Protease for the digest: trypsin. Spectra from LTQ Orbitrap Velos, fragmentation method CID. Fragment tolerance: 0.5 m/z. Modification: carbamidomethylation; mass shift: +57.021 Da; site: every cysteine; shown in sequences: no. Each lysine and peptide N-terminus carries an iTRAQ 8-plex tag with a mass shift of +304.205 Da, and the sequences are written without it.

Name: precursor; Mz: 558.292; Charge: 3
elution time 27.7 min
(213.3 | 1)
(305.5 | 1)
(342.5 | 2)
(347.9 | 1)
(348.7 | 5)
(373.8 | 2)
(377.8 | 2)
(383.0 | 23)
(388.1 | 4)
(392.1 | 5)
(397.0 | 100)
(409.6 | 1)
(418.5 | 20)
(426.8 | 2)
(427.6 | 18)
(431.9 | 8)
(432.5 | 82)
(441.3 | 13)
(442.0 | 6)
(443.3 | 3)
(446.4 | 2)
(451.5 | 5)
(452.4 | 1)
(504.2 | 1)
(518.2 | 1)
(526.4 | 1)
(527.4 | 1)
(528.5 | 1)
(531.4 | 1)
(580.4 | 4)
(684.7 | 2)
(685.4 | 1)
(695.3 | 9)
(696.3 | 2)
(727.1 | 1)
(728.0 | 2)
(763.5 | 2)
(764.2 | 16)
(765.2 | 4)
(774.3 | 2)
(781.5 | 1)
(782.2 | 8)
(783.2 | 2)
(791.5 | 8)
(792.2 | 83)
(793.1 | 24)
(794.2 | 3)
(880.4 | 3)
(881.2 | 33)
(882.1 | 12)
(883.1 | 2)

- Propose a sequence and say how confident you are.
  GADM(ox)SVPDEK
Chance of being right: 99%

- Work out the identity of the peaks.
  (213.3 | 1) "unknown"
(305.5 | 1) "unknown"
(342.5 | 2) "unknown"
(347.9 | 1) "unknown"
(348.7 | 5) "unknown"
(373.8 | 2) "unknown"
(377.8 | 2) "unknown"
(383.0 | 23) "b5-H2O++ or b5-NH3++"
(388.1 | 4) "unknown"
(392.1 | 5) "unknown"
(397.0 | 100) "y4++"
(409.6 | 1) "unknown"
(418.5 | 20) "unknown"
(426.8 | 2) "unknown"
(427.6 | 18) "unknown"
(431.9 | 8) "unknown"
(432.5 | 82) "unknown"
(441.3 | 13) "b6++"
(442.0 | 6) "unknown"
(443.3 | 3) "unknown"
(446.4 | 2) "unknown"
(451.5 | 5) "y1"
(452.4 | 1) "y1 13C"
(504.2 | 1) "unknown"
(518.2 | 1) "unknown"
(526.4 | 1) "unknown"
(527.4 | 1) "unknown"
(528.5 | 1) "unknown"
(531.4 | 1) "unknown"
(580.4 | 4) "y2"
(684.7 | 2) "unknown"
(685.4 | 1) "unknown"
(695.3 | 9) "y3 or b4"
(696.3 | 2) "unknown"
(727.1 | 1) "unknown"
(728.0 | 2) "unknown"
(763.5 | 2) "unknown"
(764.2 | 16) "b5-H2O"
(765.2 | 4) "b5-H2O 13C"
(774.3 | 2) "unknown"
(781.5 | 1) "unknown"
(782.2 | 8) "b5"
(783.2 | 2) "b5 13C"
(791.5 | 8) "unknown"
(792.2 | 83) "y4"
(793.1 | 24) "y4 13C"
(794.2 | 3) "unknown"
(880.4 | 3) "unknown"
(881.2 | 33) "b6"
(882.1 | 12) "b6 13C"
(883.1 | 2) "unknown"

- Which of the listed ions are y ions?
  y1, y2 and y4.

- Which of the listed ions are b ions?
  b5 and b6.

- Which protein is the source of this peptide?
  Ankyrin repeat and FYVE domain containing 1 (Ankfy1, A0A8I5Y6Q8, Rattus norvegicus), residues 688 to 697; the same sequence is also encoded elsewhere (other genes: 1).

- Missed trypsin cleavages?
  No missed sites.